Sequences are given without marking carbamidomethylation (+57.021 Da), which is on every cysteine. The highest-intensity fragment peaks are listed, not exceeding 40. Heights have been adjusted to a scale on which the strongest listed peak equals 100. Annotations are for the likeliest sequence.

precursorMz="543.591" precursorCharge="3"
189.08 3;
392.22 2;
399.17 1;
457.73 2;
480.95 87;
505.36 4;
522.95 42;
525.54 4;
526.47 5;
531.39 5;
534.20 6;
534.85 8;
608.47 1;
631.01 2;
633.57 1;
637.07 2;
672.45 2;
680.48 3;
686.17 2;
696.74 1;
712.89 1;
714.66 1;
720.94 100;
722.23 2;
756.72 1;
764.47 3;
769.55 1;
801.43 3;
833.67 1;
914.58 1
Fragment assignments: 720.94 -> y11 2+; 480.95 -> y11 3+; 764.47 -> y12 2+ +S; 189.08 -> b2 +TS; 534.20 -> y4-H2O
Proposed sequence: TSPQYESFHELYK
How sure: very likely, 90%
Modifications: none
Intensity explained: 66%
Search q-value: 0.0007
Organism: Staphylococcus aureus
Neutral mass: 1627.751 Da

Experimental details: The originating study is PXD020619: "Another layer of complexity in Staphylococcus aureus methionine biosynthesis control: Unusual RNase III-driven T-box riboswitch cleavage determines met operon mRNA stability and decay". Organism(s): Staphylococcus aureus subsp. aureus str. Newman. Digestion was done with trypsin. Low-resolution MS/MS; allow 0.5 m/z on fragment masses.